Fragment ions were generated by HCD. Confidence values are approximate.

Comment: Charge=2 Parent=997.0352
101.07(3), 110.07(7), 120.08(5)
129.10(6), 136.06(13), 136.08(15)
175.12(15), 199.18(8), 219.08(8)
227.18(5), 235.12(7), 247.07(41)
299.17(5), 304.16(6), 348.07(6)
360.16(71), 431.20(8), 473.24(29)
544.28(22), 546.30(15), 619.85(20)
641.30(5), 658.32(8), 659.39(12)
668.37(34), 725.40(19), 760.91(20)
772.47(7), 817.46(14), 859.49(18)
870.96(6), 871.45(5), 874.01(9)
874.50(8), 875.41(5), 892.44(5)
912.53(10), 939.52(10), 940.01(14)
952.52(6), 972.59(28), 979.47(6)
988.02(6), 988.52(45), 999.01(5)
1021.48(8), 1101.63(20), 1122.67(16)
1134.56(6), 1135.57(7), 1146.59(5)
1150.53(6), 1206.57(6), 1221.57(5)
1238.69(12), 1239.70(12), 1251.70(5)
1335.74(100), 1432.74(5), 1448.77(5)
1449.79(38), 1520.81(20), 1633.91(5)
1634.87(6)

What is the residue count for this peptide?
Residues: 17.

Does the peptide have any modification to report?
No modification to report.

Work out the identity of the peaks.
546.30 → y(4)
659.39 → y(5)
772.47 → y(6)
859.49 → y(7)
972.59 → y(8)
1101.63 → y(9)
1238.69 → y(10)
619.85 → y(10)(2+)
1335.74 → y(11)
668.37 → y(11)(2+)
1449.79 → y(12)
725.40 → y(12)(2+)
1520.81 → y(13)
760.91 → y(13)(2+)
1633.91 → y(14)
817.46 → y(14)(2+)
874.01 → y(15)(2+)
939.52 → y(16)(2+)
247.07 → b(2)
360.16 → b(3)
473.24 → b(4)
544.28 → b(5)
658.32 → b(6)
892.44 → b(8)
1021.48 → b(9)
1134.56 → b(10)
1221.57 → b(11)
1432.74 → y(12)-NH3
641.30 → b(6)-NH3
875.41 → b(8)-NH3
219.08 → a(2)
988.02 → parent-H2O(2+)
988.52 → parent-NH3(2+)
199.18 → int(LL-CO)
227.18 → int(LL)
235.12 → int(PH)
299.17 → int(LAN)
110.07 → imm(H)
1135.57 → b(10) isotope
1239.70 → y(10) isotope

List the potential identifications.
DMLLANPHELSLLKERN
Confidence: secure, 99%